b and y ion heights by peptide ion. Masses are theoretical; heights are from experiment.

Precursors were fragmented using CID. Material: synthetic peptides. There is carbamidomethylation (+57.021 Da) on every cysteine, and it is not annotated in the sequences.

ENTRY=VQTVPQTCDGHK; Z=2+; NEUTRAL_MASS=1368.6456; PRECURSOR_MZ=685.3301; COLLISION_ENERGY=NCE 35
#m/z	height	ion
228.134	9.00	b2
329.182	6.00	b3
341.193	4.00	y3
423.182	1.00	y7²⁺
428.250	7.00	b4
471.709	7.00	y8²⁺
571.767	3.00	y10²⁺
612.277	5.00	b11²⁺
635.796	9.00	y11²⁺
653.362	10.00	b6
717.298	4.00	y6
942.410	100.00	y8
1041.478	6.00	y9
1142.526	9.00	y10
1223.547	4.00	b11

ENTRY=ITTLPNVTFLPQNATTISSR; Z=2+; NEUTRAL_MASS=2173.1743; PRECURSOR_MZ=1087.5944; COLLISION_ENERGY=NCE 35
#m/z	height	ion
349.183	7.00	y3
429.271	2.00	b4
462.267	2.00	y4
563.315	3.00	y5
664.362	6.00	y6
735.400	4.00	y7
739.435	5.00	b7
840.483	3.00	b8
849.442	4.00	y8
873.463	68.99	y16²⁺
930.005	11.00	y17²⁺
977.501	2.00	y9
980.529	4.00	y18²⁺
987.551	7.00	b9
1074.554	100.00	y10
1100.635	5.00	b10
1187.638	39.99	y11
1325.746	1.00	b12
1334.706	23.00	y12
1435.754	37.99	y13
1510.826	2.00	b14
1534.822	3.00	y14
1611.874	2.00	b15
1648.865	2.00	y15
1712.922	1.00	b16
1745.918	30.00	y16
1826.006	7.00	b17

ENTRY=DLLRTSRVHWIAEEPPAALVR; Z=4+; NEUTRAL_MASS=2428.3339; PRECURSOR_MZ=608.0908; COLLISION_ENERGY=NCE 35
#m/z	height	ion
313.703	6.00	y6²⁺
314.522	3.00	b8³⁺
362.229	75.98	y7²⁺
387.271	2.00	y3
426.751	2.00	y8²⁺
458.309	5.00	y4
459.930	3.00	b11³⁺
483.609	6.00	b12³⁺
526.790	15.00	y10²⁺
529.346	6.00	y5
529.960	2.00	y14³⁺
539.809	2.00	b9²⁺
569.637	64.01	b14³⁺
599.351	3.00	b5
626.398	24.00	y6
632.849	4.00	b10²⁺
634.339	3.00	b16³⁺
644.687	1.00	y17³⁺
658.018	5.00	b17³⁺
681.697	3.00	b18³⁺
689.391	16.00	b11²⁺
723.451	16.00	y7
724.910	15.00	b12²⁺
789.431	16.00	b13²⁺
852.494	1.00	y8
853.952	100.00	b14²⁺
902.479	4.00	b15²⁺

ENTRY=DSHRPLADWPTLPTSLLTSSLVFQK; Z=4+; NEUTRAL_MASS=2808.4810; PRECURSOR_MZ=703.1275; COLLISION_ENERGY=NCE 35
#m/z	height	ion
211.624	1.43	y3²⁺
261.158	2.86	y4²⁺
275.171	4.28	y2
298.147	1.43	b8³⁺
340.125	2.86	b3
353.685	2.86	b6²⁺
360.174	2.86	b9³⁺
389.204	2.86	b7²⁺
404.732	1.43	y7²⁺
422.240	48.56	y3
426.207	2.86	b11³⁺
446.717	11.43	b8²⁺
455.256	8.57	y8²⁺
463.902	2.86	b12³⁺
496.226	5.71	b4
511.798	8.57	y9²⁺
521.308	48.56	y4
529.935	11.43	b14³⁺
539.757	21.42	b9²⁺
558.946	8.57	b15³⁺
568.340	10.00	y10²⁺
588.283	17.14	b10²⁺
593.279	7.14	b5
596.641	20.00	b16³⁺
611.856	14.28	y11²⁺
634.392	78.56	y5
638.807	21.42	b11²⁺
662.380	39.99	y12²⁺
668.018	45.70	b18³⁺
695.349	42.85	b12²⁺
697.029	8.57	b19³⁺
710.906	2.86	y13²⁺
721.424	35.72	y6
726.039	8.57	b20³⁺
743.875	7.14	b13²⁺
763.734	17.14	b21³⁺
767.448	8.57	y14²⁺
777.400	5.71	b7
794.399	21.42	b14²⁺
796.757	100.00	b22³⁺
808.456	55.71	y7
817.972	15.71	y15²⁺
824.128	8.57	y22³⁺
837.915	35.72	b15²⁺
866.498	8.57	y16²⁺
869.815	12.85	y23³⁺
888.466	48.56	b24³⁺
892.427	15.71	b8
894.457	89.99	b16²⁺
898.825	14.28	y24³⁺
909.504	64.31	y8
950.999	34.28	b17²⁺
959.538	8.57	y17²⁺
1001.523	7.14	b18²⁺
1017.051	2.86	y18²⁺
1022.588	17.14	y9
1045.039	2.86	b19²⁺
1078.506	12.85	b9
1088.555	4.28	b20²⁺
1135.672	2.86	y10
1145.097	11.43	b21²⁺
1194.632	12.85	b22²⁺
1276.607	1.43	b11

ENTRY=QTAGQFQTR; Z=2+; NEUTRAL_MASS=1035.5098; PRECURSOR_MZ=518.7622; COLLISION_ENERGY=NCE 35
#m/z	height	ion
175.119	11.00	y1
230.114	9.00	b2
276.167	37.01	y2
301.151	3.00	b3
340.180	5.00	y5²⁺
358.172	8.00	b4
368.690	5.00	y6²⁺
404.225	71.00	y3
454.733	3.00	y8²⁺
486.231	6.00	b5
551.294	100.00	y4
633.299	2.00	b6
679.352	8.00	y5
736.374	23.00	y6
761.358	2.00	b7
807.411	22.00	y7
862.405	3.00	b8
908.458	2.00	y8

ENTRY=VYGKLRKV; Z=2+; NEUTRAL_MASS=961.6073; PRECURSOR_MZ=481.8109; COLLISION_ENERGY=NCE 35
#m/z	height	ion
246.181	2.00	y2
263.139	8.00	b2
320.160	2.00	b3
322.234	2.00	y5²⁺
350.745	33.01	y6²⁺
402.282	6.00	y3
423.271	32.01	b7²⁺
432.277	100.00	y7²⁺
448.255	2.00	b4
515.366	22.00	y4
561.340	2.00	b5
643.461	5.00	y5
700.483	58.98	y6
717.441	3.00	b6
863.546	4.00	y7

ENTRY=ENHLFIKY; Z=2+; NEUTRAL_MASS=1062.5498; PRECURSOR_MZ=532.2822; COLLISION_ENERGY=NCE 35
#m/z	height	ion
182.081	50.00	y1
244.093	4.00	b2
247.622	5.00	b4²⁺
310.176	35.01	y2
321.156	2.00	b5²⁺
342.210	2.00	y5²⁺
377.698	2.00	b6²⁺
381.152	9.00	b3
410.739	21.00	y6²⁺
423.260	18.99	y3
441.745	100.00	b7²⁺
467.761	17.00	y7²⁺
494.236	14.00	b4
570.329	31.01	y4
641.304	18.99	b5
683.413	15.00	y5
754.388	74.02	b6
820.472	13.00	y6
882.483	40.99	b7
934.515	1.00	y7

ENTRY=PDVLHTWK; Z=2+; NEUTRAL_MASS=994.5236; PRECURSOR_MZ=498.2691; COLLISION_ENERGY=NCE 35
#m/z	height	ion
147.113	7.00	y1
213.087	75.98	b2
286.153	1.00	y4²⁺
312.155	47.00	b3
333.192	28.00	y2
342.695	3.00	y5²⁺
392.229	25.00	y6²⁺
425.239	33.01	b4
434.240	56.98	y3
449.743	17.00	y7²⁺
562.298	37.99	b5
571.299	71.00	y4
663.346	12.00	b6
684.383	83.98	y5
783.451	100.00	y6
849.425	34.01	b7
898.478	42.99	y7